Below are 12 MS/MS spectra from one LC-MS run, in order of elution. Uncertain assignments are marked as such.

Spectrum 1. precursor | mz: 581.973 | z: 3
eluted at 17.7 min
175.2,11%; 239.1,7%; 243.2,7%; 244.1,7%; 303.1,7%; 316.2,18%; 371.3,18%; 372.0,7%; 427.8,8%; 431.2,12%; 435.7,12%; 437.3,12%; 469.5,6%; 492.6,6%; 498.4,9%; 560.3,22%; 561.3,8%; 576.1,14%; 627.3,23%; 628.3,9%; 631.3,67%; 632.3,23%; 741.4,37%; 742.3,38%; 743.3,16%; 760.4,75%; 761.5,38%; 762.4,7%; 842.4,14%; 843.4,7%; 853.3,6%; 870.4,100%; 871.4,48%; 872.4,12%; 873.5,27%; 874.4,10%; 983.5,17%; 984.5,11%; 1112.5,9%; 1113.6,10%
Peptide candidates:
1. LQGC(+57.02)TAELVLQDLQR [good]
Mods: carbamidomethylation on C4
Formula: C73H126N22O25S
Calculated monoisotopic mass: 1742.8985 Da
Protein: Obscurin (OBSCN, Q5VST9)
Protein positions: 3939-3953
Observed mass: 1742.897 Da
Assignments: 175.2 = y1 | 303.1 = y2 | 316.2 = b6²⁺ | 431.2 = a4 | 437.3 = b8²⁺ | 560.3 = b5 | 561.3 = b5 isotope | 576.1 = p-H2O³⁺ | 631.3 = b6 | 632.3 = b6 isotope | 742.3 = b7-H2O | 743.3 = b7-H2O isotope | 760.4 = b7 | 761.5 = b7 isotope | 873.5 = b8 | 874.4 = b8 isotope | 1113.6 = y9

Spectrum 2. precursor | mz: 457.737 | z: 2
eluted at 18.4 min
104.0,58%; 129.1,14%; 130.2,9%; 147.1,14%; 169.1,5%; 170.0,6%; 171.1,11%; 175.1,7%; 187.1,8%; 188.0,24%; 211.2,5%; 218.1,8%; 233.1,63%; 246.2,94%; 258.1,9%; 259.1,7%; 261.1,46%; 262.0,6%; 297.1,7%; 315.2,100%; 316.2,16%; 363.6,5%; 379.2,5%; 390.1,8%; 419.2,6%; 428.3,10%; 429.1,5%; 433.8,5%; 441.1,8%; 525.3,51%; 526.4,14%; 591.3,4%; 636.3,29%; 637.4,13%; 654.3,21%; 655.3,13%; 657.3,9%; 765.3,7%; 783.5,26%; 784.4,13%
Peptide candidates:
1. MEEPLPAK [firm]
Mods: none
Formula: C40H67N9O13S
Calculated monoisotopic mass: 913.4579 Da
Protein: Titin (TTN, Q8WZ42)
Protein positions: 10555-10562
Observed mass: 913.459 Da
Assignments: 129.1 = y1-H2O | 147.1 = y1 | 218.1 = y2 | 233.1 = a2 | 261.1 = b2 | 297.1 = y3-H2O | 315.2 = y3 | 390.1 = b3 | 428.3 = y4 | 525.3 = y5 | 526.4 = y5 isotope | 636.3 = y6-H2O | 654.3 = y6 | 765.3 = y7-H2O | 783.5 = y7 | 784.4 = y7 isotope

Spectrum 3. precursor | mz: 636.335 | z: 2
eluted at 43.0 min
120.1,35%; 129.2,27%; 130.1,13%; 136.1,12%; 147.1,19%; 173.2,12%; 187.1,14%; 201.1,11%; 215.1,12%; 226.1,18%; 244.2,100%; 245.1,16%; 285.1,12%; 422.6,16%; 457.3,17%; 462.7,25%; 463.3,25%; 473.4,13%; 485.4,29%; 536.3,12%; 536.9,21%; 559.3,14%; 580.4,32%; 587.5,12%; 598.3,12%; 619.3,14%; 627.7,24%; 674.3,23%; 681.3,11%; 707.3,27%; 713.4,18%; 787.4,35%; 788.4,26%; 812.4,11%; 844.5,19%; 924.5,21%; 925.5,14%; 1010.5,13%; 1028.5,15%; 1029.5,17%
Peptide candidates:
1. LSFHLDVSEPK [firm]
Mods: none
Formula: C58H90N14O18
Calculated monoisotopic mass: 1270.6558 Da
Protein: Obscurin (OBSCN, Q5VST9)
Protein positions: 1337-1347
Observed mass: 1270.655 Da
Assignments: 120.1 = F immonium | 129.2 = y1-H2O | 147.1 = y1 | 173.2 = a2 | 201.1 = b2 | 226.1 = y2-H2O | 244.2 = y2 | 457.3 = a4 | 462.7 = y8²⁺ | 536.3 = y9²⁺ | 559.3 = y5 | 598.3 = b5 | 674.3 = y6 | 713.4 = b6 | 787.4 = y7 | 812.4 = b7 | 924.5 = y8 | 925.5 = y8 isotope | 1010.5 = b9-H2O | 1028.5 = b9

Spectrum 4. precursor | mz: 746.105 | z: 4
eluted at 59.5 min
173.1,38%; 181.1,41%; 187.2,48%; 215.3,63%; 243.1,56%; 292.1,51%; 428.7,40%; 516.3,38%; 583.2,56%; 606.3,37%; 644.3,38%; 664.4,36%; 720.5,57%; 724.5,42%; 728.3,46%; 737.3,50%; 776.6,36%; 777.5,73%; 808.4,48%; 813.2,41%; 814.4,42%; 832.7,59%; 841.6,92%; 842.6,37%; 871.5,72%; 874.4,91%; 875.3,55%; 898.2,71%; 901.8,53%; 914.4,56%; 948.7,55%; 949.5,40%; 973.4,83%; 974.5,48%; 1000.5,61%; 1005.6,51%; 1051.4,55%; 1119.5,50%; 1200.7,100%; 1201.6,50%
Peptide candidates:
1. IHYTNTSGVLTLEILDC(+57.02)HTDDSGTYR [good]
Mods: carbamidomethylation on C17
Formula: C127H197N35O46S
Calculated monoisotopic mass: 2980.3873 Da
Protein: Titin (TTN, Q8WZ42)
Protein positions: 33347-33372
Observed mass: 2980.391 Da
Assignments: 292.1 = y5²⁺ | 583.2 = y5 | 606.3 = y10²⁺ | 813.2 = y7 | 841.6 = y14²⁺ | 874.4 = b8 | 875.3 = b8 isotope | 898.2 = y15²⁺ | 914.4 = y8 | 948.7 = y16²⁺ | 973.4 = b9 | 974.5 = b9 isotope | 1051.4 = y9

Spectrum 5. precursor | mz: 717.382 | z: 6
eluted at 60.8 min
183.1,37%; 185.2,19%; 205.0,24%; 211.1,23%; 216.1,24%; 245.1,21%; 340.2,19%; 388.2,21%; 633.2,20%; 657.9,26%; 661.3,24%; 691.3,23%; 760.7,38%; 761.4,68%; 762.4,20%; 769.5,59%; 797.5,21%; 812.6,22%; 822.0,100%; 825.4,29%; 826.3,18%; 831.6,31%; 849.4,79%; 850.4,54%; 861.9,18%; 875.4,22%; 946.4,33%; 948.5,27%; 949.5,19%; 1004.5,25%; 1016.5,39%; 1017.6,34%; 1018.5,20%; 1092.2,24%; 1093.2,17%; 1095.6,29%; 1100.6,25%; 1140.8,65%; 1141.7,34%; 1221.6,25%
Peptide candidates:
1. FGVSKPLESAPIIAEHPFVPPSAPTRPEVYHVSANAMSIR [good]
Mods: none
Formula: C196H304N52O55S
Calculated monoisotopic mass: 4298.2310 Da
Protein: Titin (TTN, Q8WZ42)
Protein positions: 29748-29787
Observed mass: 4298.248 Da
Assignments: 205.0 = b2 | 691.3 = y6 | 760.7 = y21³⁺ | 849.4 = y8 | 850.4 = y8 isotope | 875.4 = y24³⁺ | 948.5 = y9 | 949.5 = y9 isotope | 1016.5 = b10 | 1092.2 = y20²⁺ | 1095.6 = b11-H2O or y30³⁺ | 1140.8 = y21²⁺

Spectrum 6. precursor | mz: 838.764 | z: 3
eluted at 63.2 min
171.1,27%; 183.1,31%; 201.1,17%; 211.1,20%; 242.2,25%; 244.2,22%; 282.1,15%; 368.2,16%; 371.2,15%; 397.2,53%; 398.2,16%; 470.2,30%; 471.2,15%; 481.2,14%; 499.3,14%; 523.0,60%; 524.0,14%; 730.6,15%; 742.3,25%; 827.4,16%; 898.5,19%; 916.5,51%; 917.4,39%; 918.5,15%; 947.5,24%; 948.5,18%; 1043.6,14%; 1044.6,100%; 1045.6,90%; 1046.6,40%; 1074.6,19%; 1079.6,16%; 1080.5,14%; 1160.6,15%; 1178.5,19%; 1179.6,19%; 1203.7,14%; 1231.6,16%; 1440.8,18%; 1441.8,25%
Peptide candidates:
1. GLAEQQAQFTPLADPPDIEFAKK [good]
Mods: none
Formula: C114H176N28O36
Calculated monoisotopic mass: 2513.2802 Da
Protein: Nebulin (NEB, P20929)
Protein positions: 245-267
Observed mass: 2513.270 Da
Assignments: 171.1 = b2 | 242.2 = b3 | 368.2 = y6²⁺ | 371.2 = b4 | 481.2 = b5-H2O or y13³⁺ | 499.3 = b5 | 523.0 = y9²⁺ | 947.5 = y8 | 948.5 = y8 isotope | 1044.6 = y9 | 1074.6 = b10 | 1440.8 = y13

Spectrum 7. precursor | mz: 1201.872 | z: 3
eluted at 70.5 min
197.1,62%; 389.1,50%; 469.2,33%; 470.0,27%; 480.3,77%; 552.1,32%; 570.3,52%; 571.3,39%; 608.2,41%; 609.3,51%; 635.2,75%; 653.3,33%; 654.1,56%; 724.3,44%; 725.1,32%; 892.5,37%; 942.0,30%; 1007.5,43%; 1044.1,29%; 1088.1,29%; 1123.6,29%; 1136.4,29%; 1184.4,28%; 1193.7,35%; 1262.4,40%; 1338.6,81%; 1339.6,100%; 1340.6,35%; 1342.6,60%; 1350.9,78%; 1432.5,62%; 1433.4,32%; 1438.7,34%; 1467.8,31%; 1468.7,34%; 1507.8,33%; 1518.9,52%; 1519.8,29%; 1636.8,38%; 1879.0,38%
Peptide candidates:
1. (-17.03)-QLEDTTAYC(+57.02)GERVELEC(+57.02)EVSEDDANVKWFK [tentative]
Observed mass: 3602.594 Da
Assignments: 197.1 = a2 | 469.2 = b4 | 480.3 = y3 | 570.3 = b5 | 608.2 = y4 | 653.3 = b6-H2O | 892.5 = y7 | 1007.5 = y8 | 1338.6 = y11

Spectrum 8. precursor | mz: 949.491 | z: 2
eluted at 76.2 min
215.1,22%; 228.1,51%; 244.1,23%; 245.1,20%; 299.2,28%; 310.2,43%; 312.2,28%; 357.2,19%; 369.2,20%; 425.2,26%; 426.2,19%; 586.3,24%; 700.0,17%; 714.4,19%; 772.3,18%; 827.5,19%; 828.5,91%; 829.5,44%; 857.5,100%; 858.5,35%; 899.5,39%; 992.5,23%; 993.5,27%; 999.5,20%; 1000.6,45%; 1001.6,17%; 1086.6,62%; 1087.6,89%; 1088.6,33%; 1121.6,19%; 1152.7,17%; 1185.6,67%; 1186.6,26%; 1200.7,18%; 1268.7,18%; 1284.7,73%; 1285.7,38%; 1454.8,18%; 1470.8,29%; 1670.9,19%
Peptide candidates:
1. VQAESVVVSTAIQEFYK [good]
Mods: none
Formula: C86H136N20O28
Calculated monoisotopic mass: 1896.9833 Da
Protein: Obscurin (OBSCN, Q5VST9)
Protein positions: 5789-5805
Observed mass: 1896.967 Da
Assignments: 228.1 = b2 | 299.2 = b3 | 310.2 = y2 | 586.3 = y4 | 714.4 = y5 | 827.5 = y6 | 899.5 = b9 | 999.5 = y8 | 1000.6 = b10 | 1001.6 = b10 isotope | 1086.6 = y9 | 1185.6 = y10 | 1186.6 = y10 isotope | 1284.7 = y11 | 1285.7 = y11 isotope | 1470.8 = y13 | 1670.9 = y15

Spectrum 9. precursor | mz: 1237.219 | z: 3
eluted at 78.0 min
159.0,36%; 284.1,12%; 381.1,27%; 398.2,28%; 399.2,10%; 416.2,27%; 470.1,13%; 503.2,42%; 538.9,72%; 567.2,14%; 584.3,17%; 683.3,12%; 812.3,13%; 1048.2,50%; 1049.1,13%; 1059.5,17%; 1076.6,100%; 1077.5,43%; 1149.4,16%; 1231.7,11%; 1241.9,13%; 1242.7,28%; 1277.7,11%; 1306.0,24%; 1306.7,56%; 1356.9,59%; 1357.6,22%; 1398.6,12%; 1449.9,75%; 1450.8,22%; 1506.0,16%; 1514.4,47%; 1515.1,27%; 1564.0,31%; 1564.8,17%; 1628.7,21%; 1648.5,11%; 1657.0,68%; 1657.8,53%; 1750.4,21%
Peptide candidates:
1. NPWGEVEWTGAWSDSSSEWNNVDPYERDQLR [good]
Mods: none
Formula: C163H225N45O56
Calculated monoisotopic mass: 3708.6142 Da
Protein: Calpain-1 catalytic subunit (CAPN1, P07384)
Protein positions: 296-326
Observed mass: 3708.635 Da
Assignments: 159.0 = W immonium | 381.1 = b3-NH3 | 398.2 = b3 | 399.2 = b3 isotope | 416.2 = y3 | 538.9 = y8²⁺ | 567.2 = b5-NH3 | 584.3 = b5 | 683.3 = b6 | 812.3 = b7 | 1048.2 = y17²⁺ | 1059.5 = y8-NH3 | 1076.6 = y8 | 1077.5 = y8 isotope | 1149.4 = y19²⁺ | 1241.9 = y20²⁺ | 1277.7 = y21²⁺ | 1306.0 = y22²⁺ | 1356.9 = y23²⁺ | 1449.9 = y24²⁺ | 1514.4 = y25²⁺ | 1564.0 = y26²⁺ | 1657.0 = y28²⁺

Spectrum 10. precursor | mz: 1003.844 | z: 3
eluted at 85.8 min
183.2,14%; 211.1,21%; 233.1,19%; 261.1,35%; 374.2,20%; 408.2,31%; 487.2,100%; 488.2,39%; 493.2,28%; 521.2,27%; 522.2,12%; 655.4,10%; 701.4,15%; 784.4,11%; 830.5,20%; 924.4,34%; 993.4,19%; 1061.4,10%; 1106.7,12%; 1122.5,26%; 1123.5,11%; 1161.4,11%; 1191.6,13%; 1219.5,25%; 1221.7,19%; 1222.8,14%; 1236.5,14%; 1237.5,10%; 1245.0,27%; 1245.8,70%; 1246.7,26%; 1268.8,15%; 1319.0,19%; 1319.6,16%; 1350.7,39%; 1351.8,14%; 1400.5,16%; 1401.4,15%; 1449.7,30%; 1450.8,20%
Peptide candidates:
1. IPYFPANQEMLQKVEVEYETLPGWK [firm]
Mods: none
Formula: C141H209N31O40S
Calculated monoisotopic mass: 3008.4994 Da
Protein: Adenylosuccinate synthetase isozyme 1 (ADSS1, Q8N142)
Protein positions: 386-410
Observed mass: 3008.510 Da
Assignments: 183.2 = a2 | 211.1 = b2 | 261.1 = b4²⁺ | 374.2 = b3 | 487.2 = y4 | 488.2 = y4 isotope | 493.2 = a4 | 521.2 = b4 | 522.2 = b4 isotope | 701.4 = y6 | 830.5 = b14²⁺ or y7 | 993.4 = y8 | 1122.5 = y9 | 1123.5 = y9 isotope | 1161.4 = y19²⁺ | 1191.6 = b10 | 1221.7 = y10 | 1222.8 = y10 isotope | 1245.0 = y21²⁺ | 1319.0 = y22²⁺ | 1350.7 = y11 | 1351.8 = y11 isotope | 1400.5 = y23²⁺ | 1449.7 = y12 | 1450.8 = y12 isotope

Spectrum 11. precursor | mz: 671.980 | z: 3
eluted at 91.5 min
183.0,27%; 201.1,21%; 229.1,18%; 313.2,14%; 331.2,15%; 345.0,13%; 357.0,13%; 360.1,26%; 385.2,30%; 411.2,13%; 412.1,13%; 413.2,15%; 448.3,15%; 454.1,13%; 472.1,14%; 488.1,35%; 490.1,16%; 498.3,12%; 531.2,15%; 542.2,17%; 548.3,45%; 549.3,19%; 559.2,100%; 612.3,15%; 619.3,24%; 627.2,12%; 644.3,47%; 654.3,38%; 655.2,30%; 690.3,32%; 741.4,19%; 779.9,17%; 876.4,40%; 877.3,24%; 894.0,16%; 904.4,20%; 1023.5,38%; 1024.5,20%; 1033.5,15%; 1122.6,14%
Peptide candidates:
1. (+42.01)-SASSDAEMAVFGEAAPYLR [good]
Mods: acetylation on the N-terminus
Formula: C87H132N22O31S
Calculated monoisotopic mass: 2012.9150 Da
Protein: Myosin-8 (MYH8, P13535)
Protein positions: 2-20
Observed mass: 2012.918 Da
Assignments: 183.0 = b2-H2O | 201.1 = b2 | 357.0 = b4-H2O | 411.2 = b8²⁺ | 472.1 = b5-H2O | 490.1 = b5 | 531.2 = y4-NH3 | 548.3 = y4 | 549.3 = y4 isotope | 619.3 = y5 | 690.3 = y6 | 876.4 = y8 | 877.3 = y8 isotope | 1023.5 = y9 | 1024.5 = y9 isotope | 1122.6 = y10

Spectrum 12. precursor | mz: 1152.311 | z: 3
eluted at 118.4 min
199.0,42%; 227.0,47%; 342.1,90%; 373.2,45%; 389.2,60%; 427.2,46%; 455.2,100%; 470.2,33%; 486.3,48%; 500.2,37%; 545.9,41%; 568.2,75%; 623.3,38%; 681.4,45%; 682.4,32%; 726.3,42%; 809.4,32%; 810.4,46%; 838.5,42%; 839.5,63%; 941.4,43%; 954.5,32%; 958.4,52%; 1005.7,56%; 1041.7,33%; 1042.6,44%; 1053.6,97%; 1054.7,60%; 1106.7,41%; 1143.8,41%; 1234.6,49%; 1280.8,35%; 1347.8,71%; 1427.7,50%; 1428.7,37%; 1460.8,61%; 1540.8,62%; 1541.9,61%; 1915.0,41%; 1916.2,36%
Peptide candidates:
1. SHFQILLDVVQFLPEDIIIQTFEGWLLIK [firm]
Mods: none
Formula: C167H256N36O43
Calculated monoisotopic mass: 3453.8952 Da
Protein: Heat shock protein beta-3 (HSPB3, Q12988)
Protein positions: 69-97
Observed mass: 3453.911 Da
Assignments: 373.2 = y3 | 486.3 = y4 | 500.2 = b4 | 726.3 = b6 | 810.4 = b14-H2O²⁺ | 839.5 = b7 | 941.4 = b16²⁺ | 954.5 = b8 | 958.4 = y16²⁺ | 1005.7 = y8 | 1053.6 = b9 | 1106.7 = y9 | 1234.6 = y10 | 1280.8 = b11 | 1347.8 = y11 | 1427.7 = b12 | 1428.7 = b12 isotope | 1460.8 = y12 | 1540.8 = b13 | 1915.0 = y16 | 1916.2 = y16 isotope

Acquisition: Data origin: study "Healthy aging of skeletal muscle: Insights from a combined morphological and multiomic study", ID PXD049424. The sample was sourced from Homo sapiens. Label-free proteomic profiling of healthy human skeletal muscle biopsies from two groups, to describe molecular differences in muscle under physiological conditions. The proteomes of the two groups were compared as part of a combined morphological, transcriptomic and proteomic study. Sample details: material: skeletal muscle biopsy; clinical group: healthy (no neuromuscular disorder); extract: whole tissue protein lysate, tryptic digest. Digestion of the proteins employed trypsin. Run on Orbitrap Fusion Lumos, fragmented with HCD. MS2 resolution: low (0.5 m/z tolerance).